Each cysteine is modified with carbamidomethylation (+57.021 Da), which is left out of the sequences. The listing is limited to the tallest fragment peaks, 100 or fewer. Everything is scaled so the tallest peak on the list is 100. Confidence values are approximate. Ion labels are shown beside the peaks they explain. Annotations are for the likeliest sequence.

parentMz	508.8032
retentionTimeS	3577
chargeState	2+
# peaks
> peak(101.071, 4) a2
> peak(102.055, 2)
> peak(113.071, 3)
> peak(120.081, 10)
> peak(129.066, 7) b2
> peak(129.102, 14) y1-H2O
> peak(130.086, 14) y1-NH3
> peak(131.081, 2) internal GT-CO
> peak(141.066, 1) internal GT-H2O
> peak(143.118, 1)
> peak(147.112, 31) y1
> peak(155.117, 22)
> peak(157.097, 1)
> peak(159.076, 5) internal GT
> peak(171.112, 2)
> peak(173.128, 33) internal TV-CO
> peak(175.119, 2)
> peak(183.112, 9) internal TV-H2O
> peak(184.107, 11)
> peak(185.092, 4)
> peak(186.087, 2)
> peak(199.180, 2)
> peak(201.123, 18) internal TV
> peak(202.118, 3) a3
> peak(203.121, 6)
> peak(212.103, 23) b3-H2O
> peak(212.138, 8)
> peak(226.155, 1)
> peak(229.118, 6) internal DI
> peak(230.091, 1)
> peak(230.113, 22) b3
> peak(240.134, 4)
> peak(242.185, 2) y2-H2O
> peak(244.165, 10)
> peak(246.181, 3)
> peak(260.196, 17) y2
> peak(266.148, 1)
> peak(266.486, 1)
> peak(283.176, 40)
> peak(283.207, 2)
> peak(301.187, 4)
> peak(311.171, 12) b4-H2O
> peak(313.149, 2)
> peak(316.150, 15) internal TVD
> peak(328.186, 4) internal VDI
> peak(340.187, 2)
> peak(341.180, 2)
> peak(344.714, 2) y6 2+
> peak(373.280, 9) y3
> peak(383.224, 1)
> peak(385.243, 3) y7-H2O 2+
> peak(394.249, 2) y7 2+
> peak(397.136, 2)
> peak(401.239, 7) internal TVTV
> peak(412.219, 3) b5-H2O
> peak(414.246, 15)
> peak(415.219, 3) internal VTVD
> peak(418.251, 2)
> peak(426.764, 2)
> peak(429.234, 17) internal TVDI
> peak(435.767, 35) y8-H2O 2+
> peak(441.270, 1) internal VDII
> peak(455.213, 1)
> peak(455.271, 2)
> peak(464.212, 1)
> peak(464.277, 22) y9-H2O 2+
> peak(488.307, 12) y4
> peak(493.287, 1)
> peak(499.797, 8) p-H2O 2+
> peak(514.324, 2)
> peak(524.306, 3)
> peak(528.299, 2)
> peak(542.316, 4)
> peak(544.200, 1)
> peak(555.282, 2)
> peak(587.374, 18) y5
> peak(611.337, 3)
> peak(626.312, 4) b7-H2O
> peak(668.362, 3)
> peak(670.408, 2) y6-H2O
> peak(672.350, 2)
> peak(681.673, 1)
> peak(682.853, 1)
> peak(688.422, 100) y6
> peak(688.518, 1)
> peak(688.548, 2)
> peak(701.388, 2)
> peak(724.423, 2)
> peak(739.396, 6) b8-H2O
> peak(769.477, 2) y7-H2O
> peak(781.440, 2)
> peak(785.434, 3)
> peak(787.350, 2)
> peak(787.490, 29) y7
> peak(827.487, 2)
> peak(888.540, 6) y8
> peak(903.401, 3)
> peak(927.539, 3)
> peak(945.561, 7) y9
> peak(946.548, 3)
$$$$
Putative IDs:
1) AGTVTVDIIK | confident
Mods: none
Observed mass: 1015.592 Da
Residues the ladder does not order: none

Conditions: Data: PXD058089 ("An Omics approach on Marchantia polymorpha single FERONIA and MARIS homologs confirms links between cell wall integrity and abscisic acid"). The sample was prepared from Marchantia polymorpha. Sample conditions: run type: fraction series; material: thallus with rhizoids; pooled conditions: Tak-1, Tak-2, Mpfer-1, Mpmri-1; extract: strong cation exchange fractionation; fraction: SCX fraction 5. For digestion, trypsin was used. Spectra from Q Exactive Plus, fragmentation method HCD.